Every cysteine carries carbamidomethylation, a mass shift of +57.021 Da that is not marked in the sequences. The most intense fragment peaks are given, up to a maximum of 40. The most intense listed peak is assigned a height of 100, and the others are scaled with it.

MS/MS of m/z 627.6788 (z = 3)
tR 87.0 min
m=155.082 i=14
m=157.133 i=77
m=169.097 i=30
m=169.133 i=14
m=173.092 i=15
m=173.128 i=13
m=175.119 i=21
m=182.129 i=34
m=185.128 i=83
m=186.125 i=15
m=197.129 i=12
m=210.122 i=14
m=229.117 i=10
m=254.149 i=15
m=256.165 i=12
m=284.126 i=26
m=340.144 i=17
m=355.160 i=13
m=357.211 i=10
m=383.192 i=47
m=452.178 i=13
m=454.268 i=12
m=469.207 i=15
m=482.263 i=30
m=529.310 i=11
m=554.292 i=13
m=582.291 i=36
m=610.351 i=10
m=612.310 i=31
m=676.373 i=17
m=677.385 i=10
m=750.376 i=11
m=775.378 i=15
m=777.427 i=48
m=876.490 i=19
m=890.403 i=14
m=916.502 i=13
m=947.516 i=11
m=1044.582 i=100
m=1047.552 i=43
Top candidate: ALAPADANLPAVTFERPK (good)
Modified residues: none
Precursor mass error: -0.5 ppm
Matched intensity: 53%
Species: Cupriavidus metallidurans
Measured neutral mass: 1880.015 Da
Fragment annotation: 157.133 [a2]; 169.097 [int(AP)]; 185.128 [b2]; 256.165 [b3]; 284.126 [int(PAD)]; 355.160 [int(APAD)]; 469.207 [int(PADAN)]; 529.310 [y4]; 582.291 [int(PADANL)]; 676.373 [y5]; 777.427 [y6]; 876.490 [y7]; 916.502 [b10-H2O]; 947.516 [y8]; 1044.582 [y9]

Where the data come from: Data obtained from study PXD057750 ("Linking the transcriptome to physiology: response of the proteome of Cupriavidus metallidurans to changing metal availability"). The sample under study is from Cupriavidus metallidurans CH34. Conditions of this sample: medium: Tris-buffered mineral salt medium with sodium gluconate. Digest: trypsin. Setup: Orbitrap Exploris 480, HCD.